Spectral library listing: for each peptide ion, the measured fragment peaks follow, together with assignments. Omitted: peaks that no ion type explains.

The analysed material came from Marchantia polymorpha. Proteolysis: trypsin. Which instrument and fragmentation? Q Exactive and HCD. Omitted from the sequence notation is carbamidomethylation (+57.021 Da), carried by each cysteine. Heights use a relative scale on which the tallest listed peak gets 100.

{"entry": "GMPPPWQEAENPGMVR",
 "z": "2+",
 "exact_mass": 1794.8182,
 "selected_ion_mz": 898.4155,
 "msms": [[101.072, 3, "imm. Q"], [155.082, 2, "internal-PG"], [159.092, 3, "imm. W"], [161.075, 2, "a2"], [167.119, 3, "internal-PP-CO"], [175.120, 5, "y1"], [189.070, 2, "b2"], [195.114, 5, "internal-PP"], [284.141, 3, "internal-PW"], [286.123, 2, "b3"], [559.306, 6, "y5"], [606.300, 1, "internal-PPPWQ"], [673.339, 5, "y6"], [707.334, 12, "y12^2"], [735.343, 2, "internal-PPPWQE"], [747.351, 2, "y13-NH3^2"], [755.861, 53, "y13^2"], [795.374, 2, "y14-H2O^2"], [802.392, 2, "y7"], [804.388, 100, "y14^2"], [856.408, 2, "y8-NH3"], [873.420, 5, "y8"], [1002.461, 4, "y9"], [1130.531, 6, "y10"], [1413.662, 8, "y12"]]}
Confidence: near certain, 99%

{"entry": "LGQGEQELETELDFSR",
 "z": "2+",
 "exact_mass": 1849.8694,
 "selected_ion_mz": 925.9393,
 "msms": [[101.071, 100, "imm. Q"], [102.056, 26, "imm. E"], [120.081, 99, "imm. F"], [171.114, 40, "b2"], [175.119, 44, "y1"], [262.152, 36, "y2"], [299.171, 42, "b3"], [409.218, 60, "y3"], [637.333, 54, "y5"], [860.394, 36, "y15-H2O^2"], [867.417, 73, "y7"], [996.458, 56, "y8"], [1109.543, 81, "y9"], [1238.583, 54, "y10"], [1366.632, 61, "y11"]]}
Confidence: near certain, 99%